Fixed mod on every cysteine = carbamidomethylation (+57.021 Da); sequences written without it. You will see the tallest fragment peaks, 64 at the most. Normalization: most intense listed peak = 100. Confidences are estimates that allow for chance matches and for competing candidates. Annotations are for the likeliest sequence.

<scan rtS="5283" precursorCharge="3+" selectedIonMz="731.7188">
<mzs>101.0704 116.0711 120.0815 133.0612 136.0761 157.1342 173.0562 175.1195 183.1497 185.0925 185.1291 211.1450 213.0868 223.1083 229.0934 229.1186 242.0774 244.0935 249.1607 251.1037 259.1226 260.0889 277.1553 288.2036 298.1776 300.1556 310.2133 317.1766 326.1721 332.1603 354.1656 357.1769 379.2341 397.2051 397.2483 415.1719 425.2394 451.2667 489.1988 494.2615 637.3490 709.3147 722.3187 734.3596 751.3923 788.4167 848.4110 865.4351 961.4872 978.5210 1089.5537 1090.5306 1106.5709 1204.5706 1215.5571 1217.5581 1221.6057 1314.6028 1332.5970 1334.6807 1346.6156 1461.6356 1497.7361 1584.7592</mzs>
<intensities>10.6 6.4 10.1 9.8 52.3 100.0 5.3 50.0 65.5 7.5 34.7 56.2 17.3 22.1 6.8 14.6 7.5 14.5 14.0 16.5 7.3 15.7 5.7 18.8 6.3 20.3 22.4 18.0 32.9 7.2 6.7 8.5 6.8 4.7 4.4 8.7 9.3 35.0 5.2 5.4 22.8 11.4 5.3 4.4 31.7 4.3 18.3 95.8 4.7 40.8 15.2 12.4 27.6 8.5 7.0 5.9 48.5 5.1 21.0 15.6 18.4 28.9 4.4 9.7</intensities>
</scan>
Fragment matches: 175.1195 [y_1], 288.2036 [y_2], 451.2667 [y_3], 637.3490 [y_4], 751.3923 [y_5], 865.4351 [y_6], 978.5210 [y_7], 1106.5709 [y_8], 1221.6057 [y_9], 1334.6807 [y_10], 1497.7361 [y_11], 1584.7592 [y_12], 185.1291 [b_2], 300.1556 [b_3], 397.2051 [b_4], 734.3596 [y_5-17], 848.4110 [y_6-17], 961.4872 [y_7-17], 1089.5537 [y_8-17], 1204.5706 [y_9-17], 157.1342 [a_2], 183.1497 [internal-PI-28], 185.0925 [internal-DP-28], 211.1450 [internal-PI], 213.0868 [internal-DP], 223.1083 [internal-SY-28], 229.0934 [internal-NN], 229.1186 [internal-ID], 244.0935 [internal-DQ], 249.1607 [internal-YI-28], 251.1037 [internal-SY], 277.1553 [internal-YI], 310.2133 [internal-PIV], 326.1721 [internal-IDP], 357.1769 [internal-IDQ], 397.2483 [internal-PIVS], 415.1719 [internal-NNW], 425.2394 [internal-DPIV], 101.0704 [imm. Q], 136.0761 [imm. Y]
Best match: AIDPIVSYIDQLNNWYIR
Certainty: 0.99
Alternatives: none in contention
Modifications: none | Molecular formula: C102H153N25O29 | Precursor mass error: +3.6 ppm | Share of listed intensity explained: 81% | Protein: Isoleucine--tRNA ligase (ileS, A0AAE6ITW3) | Neutral mass: 2192.135 Da | Order not fixed by the main ion series: A1-I2, I5-V6

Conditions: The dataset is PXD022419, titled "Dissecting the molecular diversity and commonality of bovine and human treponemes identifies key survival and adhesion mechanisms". The sample: material: cell pellet. Proteolysis was carried out with trypsin. MS/MS acquired on Q Exactive.